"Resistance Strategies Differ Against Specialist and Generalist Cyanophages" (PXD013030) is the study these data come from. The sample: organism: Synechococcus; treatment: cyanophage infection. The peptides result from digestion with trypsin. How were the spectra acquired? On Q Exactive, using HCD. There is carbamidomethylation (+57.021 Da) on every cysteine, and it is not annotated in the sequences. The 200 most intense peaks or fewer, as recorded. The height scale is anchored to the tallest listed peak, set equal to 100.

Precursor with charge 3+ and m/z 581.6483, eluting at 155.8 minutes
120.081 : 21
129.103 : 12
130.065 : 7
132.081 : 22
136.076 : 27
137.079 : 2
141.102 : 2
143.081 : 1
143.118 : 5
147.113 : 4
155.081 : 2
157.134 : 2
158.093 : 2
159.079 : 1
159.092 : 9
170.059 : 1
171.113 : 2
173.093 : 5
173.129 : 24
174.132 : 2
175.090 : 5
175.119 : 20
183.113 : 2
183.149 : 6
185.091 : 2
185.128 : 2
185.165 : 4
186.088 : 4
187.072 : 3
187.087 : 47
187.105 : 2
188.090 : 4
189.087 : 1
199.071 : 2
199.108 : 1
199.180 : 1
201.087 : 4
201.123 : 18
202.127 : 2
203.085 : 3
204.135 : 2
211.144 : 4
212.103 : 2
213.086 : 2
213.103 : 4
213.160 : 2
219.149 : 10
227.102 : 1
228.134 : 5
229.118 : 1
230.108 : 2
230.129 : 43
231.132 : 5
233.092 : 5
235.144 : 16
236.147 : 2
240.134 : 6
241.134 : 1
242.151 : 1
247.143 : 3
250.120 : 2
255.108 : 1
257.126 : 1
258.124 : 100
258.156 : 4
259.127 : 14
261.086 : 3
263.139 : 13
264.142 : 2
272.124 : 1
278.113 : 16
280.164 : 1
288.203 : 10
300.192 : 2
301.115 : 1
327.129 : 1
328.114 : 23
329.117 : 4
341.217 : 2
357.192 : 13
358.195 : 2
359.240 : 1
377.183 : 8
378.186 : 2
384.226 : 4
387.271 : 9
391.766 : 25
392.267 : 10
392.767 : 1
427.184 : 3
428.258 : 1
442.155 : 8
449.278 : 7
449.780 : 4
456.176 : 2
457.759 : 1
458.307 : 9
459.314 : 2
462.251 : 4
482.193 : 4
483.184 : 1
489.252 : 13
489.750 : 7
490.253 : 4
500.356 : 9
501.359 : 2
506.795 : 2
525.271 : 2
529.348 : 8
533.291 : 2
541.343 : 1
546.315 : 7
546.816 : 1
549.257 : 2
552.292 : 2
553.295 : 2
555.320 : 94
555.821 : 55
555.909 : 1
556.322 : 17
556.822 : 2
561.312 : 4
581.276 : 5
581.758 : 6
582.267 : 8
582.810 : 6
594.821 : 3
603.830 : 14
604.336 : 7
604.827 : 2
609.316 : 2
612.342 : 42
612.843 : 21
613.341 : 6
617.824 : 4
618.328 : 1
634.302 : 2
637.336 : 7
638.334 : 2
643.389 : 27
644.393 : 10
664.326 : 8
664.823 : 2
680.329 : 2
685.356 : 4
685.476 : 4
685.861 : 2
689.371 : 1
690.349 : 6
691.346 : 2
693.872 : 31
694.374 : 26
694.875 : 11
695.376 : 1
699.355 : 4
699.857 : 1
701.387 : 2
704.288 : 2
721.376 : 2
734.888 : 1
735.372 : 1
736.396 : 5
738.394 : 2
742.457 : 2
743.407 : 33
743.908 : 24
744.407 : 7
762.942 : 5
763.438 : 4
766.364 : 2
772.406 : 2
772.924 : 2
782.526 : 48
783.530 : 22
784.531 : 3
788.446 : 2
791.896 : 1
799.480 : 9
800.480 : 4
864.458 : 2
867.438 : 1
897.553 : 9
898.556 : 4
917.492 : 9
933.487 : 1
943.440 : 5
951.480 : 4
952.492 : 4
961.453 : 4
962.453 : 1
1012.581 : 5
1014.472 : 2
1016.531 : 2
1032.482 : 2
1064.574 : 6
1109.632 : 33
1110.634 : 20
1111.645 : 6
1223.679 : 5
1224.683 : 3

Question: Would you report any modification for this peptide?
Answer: Nope.

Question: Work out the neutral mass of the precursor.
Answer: 1741.923 Da, from (m/z − 1.00728) × 3.

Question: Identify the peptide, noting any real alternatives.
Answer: AWVYNPDDPGKLVLR
Certainty: secure

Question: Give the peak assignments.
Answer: [(175.119, "y1"), (288.203, "y2"), (387.271, "y3"), (500.356, "y4"), (685.476, "y6"), (782.526, "y7"), (391.766, "y7++"), (897.553, "y8"), (449.278, "y8++"), (1012.581, "y9"), (506.795, "y9++"), (1109.632, "y10"), (555.320, "y10++"), (1223.679, "y11"), (612.342, "y11++"), (693.872, "y12++"), (743.407, "y13++"), (258.124, "b2"), (357.192, "b3"), (634.302, "b5"), (158.093, "y1-NH3"), (546.315, "y10-H2O++"), (603.830, "y11-NH3++"), (685.356, "y12-NH3++"), (734.888, "y13-NH3++"), (230.129, "a2"), (155.081, "internal PG"), (185.091, "internal PD-CO"), (185.165, "internal LV-CO"), (212.103, "internal NP"), (213.086, "internal PD"), (213.160, "internal LV"), (235.144, "internal VY-CO"), (250.120, "internal YN-CO"), (263.139, "internal VY"), (278.113, "internal YN"), (327.129, "internal NPD"), (328.114, "internal PDD"), (377.183, "internal VYN"), (442.155, "internal NPDD"), (136.076, "imm. Y"), (159.092, "imm. W"), (137.079, "imm. Y 13C"), (231.132, "a2 13C"), (236.147, "internal VY-CO 13C"), (259.127, "b2 13C"), (264.142, "internal VY 13C"), (329.117, "internal PDD 13C"), (358.195, "b3 13C"), (378.186, "internal VYN 13C"), (392.267, "y7++ 13C"), (392.767, "y7++ 13C2"), (449.780, "y8++ 13C"), (501.359, "y4 13C"), (546.816, "y10-H2O++ 13C"), (555.821, "y10++ 13C"), (556.322, "y10++ 13C2"), (556.822, "y10++ 13C3"), (604.336, "y11-NH3++ 13C"), (612.843, "y11++ 13C"), (613.341, "y11++ 13C2"), (685.861, "y12-NH3++ 13C"), (694.374, "y12++ 13C"), (694.875, "y12++ 13C2"), (695.376, "y12++ 13C3"), (743.908, "y13++ 13C"), (744.407, "y13++ 13C2"), (783.530, "y7 13C"), (784.531, "y7 13C2"), (898.556, "y8 13C"), (1110.634, "y10 13C"), (1111.645, "y10 13C2"), (1224.683, "y11 13C")]

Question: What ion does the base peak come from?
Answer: m/z 258.124 is identified as b2, representing the first 2 residues (AW), charge 1+.

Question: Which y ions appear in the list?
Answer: y1, y2, y3, y4, y6, y7, y8, y9, y10, y11, y12 and y13.

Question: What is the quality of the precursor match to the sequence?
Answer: The theoretical m/z is 581.6457, which gives an error of +4.5 ppm.

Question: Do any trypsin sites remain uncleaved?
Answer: 1, after K11.